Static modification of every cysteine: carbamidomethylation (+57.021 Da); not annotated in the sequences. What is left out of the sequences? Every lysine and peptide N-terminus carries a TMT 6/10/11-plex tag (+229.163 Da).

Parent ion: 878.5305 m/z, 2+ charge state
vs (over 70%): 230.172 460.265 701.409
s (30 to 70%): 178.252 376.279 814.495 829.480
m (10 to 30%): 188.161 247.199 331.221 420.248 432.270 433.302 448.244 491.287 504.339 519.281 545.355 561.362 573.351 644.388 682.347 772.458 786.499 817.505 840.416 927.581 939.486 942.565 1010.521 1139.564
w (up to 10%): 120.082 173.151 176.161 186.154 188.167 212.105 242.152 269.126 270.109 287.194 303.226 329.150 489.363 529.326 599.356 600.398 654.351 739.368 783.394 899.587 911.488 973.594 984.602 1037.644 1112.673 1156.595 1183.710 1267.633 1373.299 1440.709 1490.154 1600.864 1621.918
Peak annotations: y1 = 376.28; y2 = 433.30; y3 = 504.34; y4 = 561.36; y6 = 772.46; y7 = 829.48; y8 = 942.57; y10 = 1112.67; y11 = 1183.71; b1 = 331.22; b2 = 460.27; b3 = 573.35; b4 = 644.39; b5 = 701.41; b6 = 814.50; b7 = 927.58; b8 = 984.60; a1 = 303.23; a2 = 432.27; a3 = 545.36; a6 = 786.50; a7 = 899.59; internal PN = 212.11; internal IAG = 242.15; internal GPN = 269.13; cleaved tag = 230.17
Proposed sequence: TEIAGLIGPNGAGK
Probability correct: 99%
Other possibilities: none in contention
Chemical formula: C72[13C]8H136N18[15N]2O23; Theoretical neutral mass: 1755.0296 Da; Backbone bonds with an ion: 12 of 13; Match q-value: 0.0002; Protein: ABC transporter related (Dhaf_4923, B8G0I1); Position in protein: 37-50; Taxon: Desulfitobacterium hafniense; Measured neutral mass: 1755.046 Da

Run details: Biological source: Desulfitobacterium hafniense DCB-2. Sample details: strain: DCB-2; material: cells; extract: OFF-Gel peptide fraction; fraction: 07. The peptides come from proteins digested with trypsin. The spectra come from Orbitrap Fusion Lumos, and fragmentation was by HCD.